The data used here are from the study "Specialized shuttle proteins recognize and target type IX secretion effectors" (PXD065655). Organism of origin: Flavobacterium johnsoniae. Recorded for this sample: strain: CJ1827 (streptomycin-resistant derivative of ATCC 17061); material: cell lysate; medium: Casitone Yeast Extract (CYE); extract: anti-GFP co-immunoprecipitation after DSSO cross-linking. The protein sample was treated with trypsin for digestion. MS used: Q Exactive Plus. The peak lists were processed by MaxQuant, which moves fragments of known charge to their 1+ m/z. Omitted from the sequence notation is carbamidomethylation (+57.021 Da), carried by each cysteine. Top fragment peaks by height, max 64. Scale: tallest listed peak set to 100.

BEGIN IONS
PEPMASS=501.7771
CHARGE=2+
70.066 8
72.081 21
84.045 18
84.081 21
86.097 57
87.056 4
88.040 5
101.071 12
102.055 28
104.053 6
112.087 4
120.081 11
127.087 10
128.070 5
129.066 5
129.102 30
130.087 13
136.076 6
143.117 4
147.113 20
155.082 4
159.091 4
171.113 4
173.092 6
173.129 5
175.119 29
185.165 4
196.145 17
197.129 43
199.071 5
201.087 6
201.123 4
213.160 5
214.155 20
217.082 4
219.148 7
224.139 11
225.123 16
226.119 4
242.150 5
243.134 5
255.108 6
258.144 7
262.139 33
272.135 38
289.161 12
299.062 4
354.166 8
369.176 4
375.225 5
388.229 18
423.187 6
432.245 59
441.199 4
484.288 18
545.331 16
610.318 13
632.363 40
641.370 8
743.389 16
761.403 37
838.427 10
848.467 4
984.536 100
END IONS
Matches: {"QLESIGLDK": "confident, 99%"}
Modifications: none; Molecular formula: C43H75N11O16; Calculated monoisotopic mass: 1001.5393 Da; Mass error: +0.3 ppm; Protein's organism: Flavobacterium johnsoniae; Measured neutral mass: 1001.540 Da; Order not shown by the fragments: Q1-L2
Ions assigned: 147.113 is y1, 262.139 is y2, 375.225 is y3, 432.245 is y4, 545.331 is y5, 632.363 is y6, 761.403 is y7, 242.150 is b2, 129.102 is y1-H2O, 130.087 is y1-NH3, 743.389 is y7-H2O, 224.139 is b2-H2O, 225.123 is b2-NH3, 354.166 is b3-NH3, 441.199 is b4-NH3, 610.318 is b6-H2O, 838.427 is b8-H2O, 101.071 is a1, 214.155 is a2, 143.117 is internal-IG-CO, 171.113 is internal-IG, 173.129 is internal-SI-CO, 199.071 is internal-ES-H2O, 201.123 is internal-SI, 217.082 is internal-ES, 243.134 is internal-LE, 258.144 is internal-SIG, 84.045 is immonium E-H2O, 84.081 is immonium K-NH3, 86.097 is immonium L/I, 88.040 is immonium D, 102.055 is immonium E